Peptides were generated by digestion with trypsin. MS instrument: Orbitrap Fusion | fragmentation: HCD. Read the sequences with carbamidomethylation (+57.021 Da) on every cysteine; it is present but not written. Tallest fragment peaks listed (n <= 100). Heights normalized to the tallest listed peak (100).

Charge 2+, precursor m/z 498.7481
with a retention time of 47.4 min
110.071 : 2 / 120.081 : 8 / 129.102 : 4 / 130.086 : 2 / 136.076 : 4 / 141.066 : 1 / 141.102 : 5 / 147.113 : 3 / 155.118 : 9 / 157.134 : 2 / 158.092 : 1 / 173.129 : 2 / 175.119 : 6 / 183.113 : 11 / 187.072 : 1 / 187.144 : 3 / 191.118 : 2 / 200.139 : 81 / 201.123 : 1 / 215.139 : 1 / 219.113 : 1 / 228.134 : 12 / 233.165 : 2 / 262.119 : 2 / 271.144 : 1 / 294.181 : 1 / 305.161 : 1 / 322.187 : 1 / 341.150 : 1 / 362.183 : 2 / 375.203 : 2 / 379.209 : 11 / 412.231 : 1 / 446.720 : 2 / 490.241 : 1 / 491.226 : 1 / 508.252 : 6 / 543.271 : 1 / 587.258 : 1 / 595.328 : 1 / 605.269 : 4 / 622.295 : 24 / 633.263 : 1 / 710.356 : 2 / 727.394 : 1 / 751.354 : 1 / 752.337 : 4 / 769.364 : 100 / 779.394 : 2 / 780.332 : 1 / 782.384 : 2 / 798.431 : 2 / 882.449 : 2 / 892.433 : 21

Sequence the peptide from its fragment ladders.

The precursor has m/z 498.7481 and charge 2+, which gives a neutral mass of 995.482 Da.

y series, read from the C-terminus, beginning at water plus a proton (19.018):
y1 175.119: +156.101 = R
y2 322.187: +147.068 = F
y3 379.209: +57.022 = G
y4 508.252: +129.043 = E
y5 622.295: +114.043 = N
y6 769.364: +147.069 = F
y7 882.449: +113.085 = L/I
Last y ion to MH+: 114.04 = N

b fragments, read from the N-terminus, starting with one proton (1.007):
b2 228.134: +227.127 = a mass that would fit A + R, or L/I + N, or Q + V
b3 375.203: +147.069 = F

Record: peptide NIFNEGFR, matched; mass 995.482 Da, calculated. The ladders do not distinguish L from I.

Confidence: 0.99
Fragment matches:
ion	m/z
immonium F	120.08
y1-NH3+	158.09
y1+	175.12
EG internal	187.07
a2+	200.14
b2+	228.13
FN internal	262.12
y2-NH3+	305.16
y2+	322.19
y3-NH3+	362.18
b3+	375.20
y3+	379.21
p-NH3++	490.24
y4-NH3+	491.23
y4+	508.25
y5-NH3+	605.27
y5+	622.30
y6-H2O+	751.35
y6-NH3+	752.34
y6+	769.36
y7+	882.45